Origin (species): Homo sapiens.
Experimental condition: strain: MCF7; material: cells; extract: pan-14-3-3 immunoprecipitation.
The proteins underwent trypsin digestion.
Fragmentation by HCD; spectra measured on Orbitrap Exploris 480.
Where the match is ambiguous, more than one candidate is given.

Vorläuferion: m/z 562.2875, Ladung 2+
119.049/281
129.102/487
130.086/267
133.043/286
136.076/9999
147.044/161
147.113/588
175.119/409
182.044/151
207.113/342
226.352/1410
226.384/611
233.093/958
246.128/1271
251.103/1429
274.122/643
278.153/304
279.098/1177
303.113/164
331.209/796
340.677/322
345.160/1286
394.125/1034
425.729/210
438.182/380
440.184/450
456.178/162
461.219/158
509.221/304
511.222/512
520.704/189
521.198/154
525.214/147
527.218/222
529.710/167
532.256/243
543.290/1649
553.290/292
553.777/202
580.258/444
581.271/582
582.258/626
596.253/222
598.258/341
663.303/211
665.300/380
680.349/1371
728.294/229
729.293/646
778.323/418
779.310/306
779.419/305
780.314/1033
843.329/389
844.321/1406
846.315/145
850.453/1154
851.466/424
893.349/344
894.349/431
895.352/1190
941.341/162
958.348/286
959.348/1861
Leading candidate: C(cam)LAVHPDGVR (almost certain)
Mods: carbamidomethylation on C1; Theoretical neutral mass: 1122.5604 Da; Precursor mass error: +0.0 ppm; Share of listed intensity explained: 22%; From protein: Echinoderm microtubule-associated protein-like 3 (EML3, Q32P44); Protein positions: 310-319; Residues the ladder does not order: C1-L2, P6-D7, G8-V9
Explained peaks: 175.119 y1, 331.209 y3, 543.290 y5, 680.349 y6, 340.677 y6^2, 779.419 y7, 850.453 y8, 425.729 y8^2, 274.122 b2, 345.160 b3, 133.043 a1, 246.128 a2, 553.777 precursor-17^2
Another precursor seems to contribute: YDDM(ox)AAC(cam)MK, charge 2, m/z 560.71; its peaks: 147.113 y1, 278.153 y2, 279.098 b2, 394.125 b3, 438.182 y3, 509.221 y4, 580.258 y5